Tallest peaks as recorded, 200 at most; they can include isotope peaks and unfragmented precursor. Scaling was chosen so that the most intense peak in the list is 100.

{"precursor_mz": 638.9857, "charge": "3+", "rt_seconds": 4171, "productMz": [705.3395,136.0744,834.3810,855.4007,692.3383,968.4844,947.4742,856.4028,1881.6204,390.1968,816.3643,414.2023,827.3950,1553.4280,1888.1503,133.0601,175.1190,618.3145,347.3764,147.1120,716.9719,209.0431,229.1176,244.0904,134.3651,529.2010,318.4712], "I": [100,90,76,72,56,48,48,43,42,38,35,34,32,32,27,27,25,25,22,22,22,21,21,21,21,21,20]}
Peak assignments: y1+ = 147.1120 | y4+ = 390.1968 | y6+ = 618.3145 | y7+ = 705.3395 | y8+ = 834.3810 | y9+ = 947.4742 | b2+ = 229.1176 | b7+ = 692.3383 | b8+ = 855.4007 | b9+ = 968.4844 | y8-H2O+ = 816.3643 | internal-EGG = 244.0904 | Y immonium = 136.0744 | b8+ iso1 = 856.4028
First choice: IDHGPTAYLLESVEGGEK
Probability correct: 99%
Mods: none | Chemical formula: C84H131N21O30 | Intensity explained: 67% | Bond coverage: 9 of 17 | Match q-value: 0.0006 | Protein: Anthranilate synthase component 1 (trpE, A0A0K2GCN8) | Protein positions: 43-60 | Species: Nitrospira moscoviensis | Precursor neutral mass: 1913.935 Da

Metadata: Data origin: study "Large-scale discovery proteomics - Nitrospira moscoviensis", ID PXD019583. The sample material stems from Nitrospira moscoviensis. Recorded for this sample: run type: fraction series; strain: M-1; genome: NZ_CP011801.1; material: cells; medium: NOB mineral salts medium with nitrite; setting: membrane bioreactor, steady state; extract: soluble protein fraction, high pH reversed-phase fractionated; fraction: high pH fraction 3. Proteins were digested with trypsin. The measurements were made on Q Exactive.